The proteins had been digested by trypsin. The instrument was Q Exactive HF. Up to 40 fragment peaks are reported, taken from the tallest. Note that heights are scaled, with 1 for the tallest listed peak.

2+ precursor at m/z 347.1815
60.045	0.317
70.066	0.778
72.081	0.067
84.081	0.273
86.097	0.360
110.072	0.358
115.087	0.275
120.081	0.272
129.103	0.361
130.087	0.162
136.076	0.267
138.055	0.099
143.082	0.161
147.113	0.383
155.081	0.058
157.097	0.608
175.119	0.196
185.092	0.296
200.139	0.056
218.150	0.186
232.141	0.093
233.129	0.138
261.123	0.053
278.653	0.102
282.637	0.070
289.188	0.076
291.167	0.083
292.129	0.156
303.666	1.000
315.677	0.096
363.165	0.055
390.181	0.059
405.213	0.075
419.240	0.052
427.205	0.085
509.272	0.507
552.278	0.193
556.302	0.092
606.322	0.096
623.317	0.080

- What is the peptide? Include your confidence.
  SPYGAAK [high, 95%]

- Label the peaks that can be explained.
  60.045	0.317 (a1)
70.066	0.778 (imm. P)
72.081	0.067 (n/a)
84.081	0.273 (imm. K-NH3)
86.097	0.360 (n/a)
110.072	0.358 (n/a)
115.087	0.275 (int. AA-CO)
120.081	0.272 (n/a)
129.103	0.361 (y1-H2O)
130.087	0.162 (y1-NH3)
136.076	0.267 (imm. Y)
138.055	0.099 (n/a)
143.082	0.161 (int. AA)
147.113	0.383 (y1)
155.081	0.058 (n/a)
157.097	0.608 (a2)
175.119	0.196 (n/a)
185.092	0.296 (b2)
200.139	0.056 (y2-H2O)
218.150	0.186 (y2)
232.141	0.093 (n/a)
233.129	0.138 (int. PY-CO)
261.123	0.053 (int. PY)
278.653	0.102 (n/a)
282.637	0.070 (n/a)
289.188	0.076 (y3)
291.167	0.083 (n/a)
292.129	0.156 (int. YGA)
303.666	1.000 (y6^2)
315.677	0.096 (n/a)
363.165	0.055 (int. YGAA)
390.181	0.059 (n/a)
405.213	0.075 (n/a)
419.240	0.052 (n/a)
427.205	0.085 (n/a)
509.272	0.507 (y5)
552.278	0.193 (n/a)
556.302	0.092 (n/a)
606.322	0.096 (y6)
623.317	0.080 (n/a)

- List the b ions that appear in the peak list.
  b2.

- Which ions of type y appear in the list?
  y1, y2, y3, y5 and y6.

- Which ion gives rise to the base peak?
  mz=303.666; ion=y6^2; description=the last 6 residues (PYGAAK), charge 2+

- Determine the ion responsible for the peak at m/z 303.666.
  m/z 303.666: y6^2, the last 6 residues (PYGAAK), charge 2+.